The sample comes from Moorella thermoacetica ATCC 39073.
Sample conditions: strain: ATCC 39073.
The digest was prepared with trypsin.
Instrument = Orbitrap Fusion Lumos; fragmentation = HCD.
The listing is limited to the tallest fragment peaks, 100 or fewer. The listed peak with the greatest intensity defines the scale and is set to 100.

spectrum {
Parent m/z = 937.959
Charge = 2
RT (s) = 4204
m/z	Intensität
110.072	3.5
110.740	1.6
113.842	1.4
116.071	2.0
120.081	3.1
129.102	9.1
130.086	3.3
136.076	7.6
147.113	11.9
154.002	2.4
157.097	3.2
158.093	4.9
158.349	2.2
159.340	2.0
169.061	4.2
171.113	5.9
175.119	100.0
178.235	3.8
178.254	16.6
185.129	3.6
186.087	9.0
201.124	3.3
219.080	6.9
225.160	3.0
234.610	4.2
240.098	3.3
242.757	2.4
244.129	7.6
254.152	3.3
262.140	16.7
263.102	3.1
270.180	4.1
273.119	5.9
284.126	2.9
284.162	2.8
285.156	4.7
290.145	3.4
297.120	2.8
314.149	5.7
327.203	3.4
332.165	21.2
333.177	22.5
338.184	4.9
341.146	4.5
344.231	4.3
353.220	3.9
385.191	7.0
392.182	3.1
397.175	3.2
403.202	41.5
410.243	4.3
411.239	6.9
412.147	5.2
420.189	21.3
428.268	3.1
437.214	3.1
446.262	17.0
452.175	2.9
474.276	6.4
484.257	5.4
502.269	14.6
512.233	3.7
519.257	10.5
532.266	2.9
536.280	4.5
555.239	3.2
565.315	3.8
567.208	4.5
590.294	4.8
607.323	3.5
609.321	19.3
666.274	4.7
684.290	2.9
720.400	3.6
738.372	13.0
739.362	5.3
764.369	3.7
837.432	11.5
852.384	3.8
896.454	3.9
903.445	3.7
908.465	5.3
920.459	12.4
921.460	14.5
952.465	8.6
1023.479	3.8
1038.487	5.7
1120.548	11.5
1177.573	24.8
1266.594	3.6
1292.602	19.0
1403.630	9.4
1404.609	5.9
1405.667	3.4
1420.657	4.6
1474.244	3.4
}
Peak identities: 129.102 (y(1)-18) | 130.086 (y(1)-17) | 136.076 (imm(Y)) | 147.113 (y(1)) | 171.113 (b(2)) | 244.129 (y(2)-18) | 262.140 (y(2)) | 270.180 (b(3)) | 284.126 (PAD internal) | 285.156 (VGQ internal) | 327.203 (b(4)) | 333.177 (y(3)) | 341.146 (DGPA internal) | 392.182 (VEY internal) | 446.262 (y(4)) | 512.233 (PADVE internal) | 565.315 (b(6)-18) | 609.321 (y(5)) | 738.372 (y(6)) | 837.432 (y(7)) | 952.465 (y(8)) | 1038.487 (b(11)) | 1120.548 (y(10)) | 1177.573 (y(11)) | 1266.594 (b(13)) | 1292.602 (y(12)) | 1403.630 (y(13)-17) | 1420.657 (y(13))
Match: LGVGQQDGPADVEYLADK (prob. 99%)
PTMs: none; Calculated mass: 1873.9058 Da; Explained intensity: 35%; Bond coverage: 15 of 17; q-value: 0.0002; Measured neutral mass: 1873.903 Da; Termini: one end was not made by the enzyme; Residues the ladder does not order: L1-G2, P9-A10